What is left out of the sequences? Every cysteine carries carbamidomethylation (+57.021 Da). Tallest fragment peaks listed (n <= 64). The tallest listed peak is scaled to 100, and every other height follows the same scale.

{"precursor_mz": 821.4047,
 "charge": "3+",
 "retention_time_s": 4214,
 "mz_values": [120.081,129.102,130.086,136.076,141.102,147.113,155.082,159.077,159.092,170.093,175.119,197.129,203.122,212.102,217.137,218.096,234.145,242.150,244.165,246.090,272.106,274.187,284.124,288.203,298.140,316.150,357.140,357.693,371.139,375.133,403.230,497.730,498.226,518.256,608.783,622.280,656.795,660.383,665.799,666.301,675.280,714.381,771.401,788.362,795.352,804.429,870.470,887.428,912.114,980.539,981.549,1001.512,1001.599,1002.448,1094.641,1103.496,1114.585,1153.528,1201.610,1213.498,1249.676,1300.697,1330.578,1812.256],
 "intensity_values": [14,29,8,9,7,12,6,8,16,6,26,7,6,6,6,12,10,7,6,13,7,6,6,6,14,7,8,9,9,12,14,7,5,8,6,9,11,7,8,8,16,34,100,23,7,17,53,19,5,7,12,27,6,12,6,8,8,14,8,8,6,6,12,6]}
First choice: KEGCEAIVDTGTSLMVGPVDEVR, confident
Mods: only the fixed ones | Calculated mass: 2461.1829 Da | From protein: Cathepsin D (CTSD, P07339) | Position in protein: 287-309 | Protein's organism: Homo sapiens | Precursor neutral mass: 2461.192 Da
Ion assignments: 155.082 = internal-GP, 159.077 = internal-TG, 175.119 = y1, 197.129 = internal-PV, 274.187 = y2, 298.140 = b3-NH3, 316.150 = internal-VDT, 357.693 = y6++, 403.230 = y3, 518.256 = y4, 622.280 = b12-H2O++, 665.799 = b13-H2O++, 666.301 = b13-NH3++, 675.280 = b6, 714.381 = y6, 771.401 = y7, 788.362 = b7, 870.470 = y8, 887.428 = b8, 1001.512 = y9, 1002.448 = b9, 1103.496 = b10, 1114.585 = y10, 1201.610 = y11, 1330.578 = b13-H2O

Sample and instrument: Origin (species): Homo sapiens. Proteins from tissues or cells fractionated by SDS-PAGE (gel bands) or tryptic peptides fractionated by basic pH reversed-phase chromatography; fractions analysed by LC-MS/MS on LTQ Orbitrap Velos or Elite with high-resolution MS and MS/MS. Recorded for this sample: clinical group: histologically normal; time: adult; material: gallbladder; extract: basic reversed-phase peptide fractionation; method: basic reversed-phase fractionation, LTQ Orbitrap Elite; fraction: 06. Fragmentation method: HCD.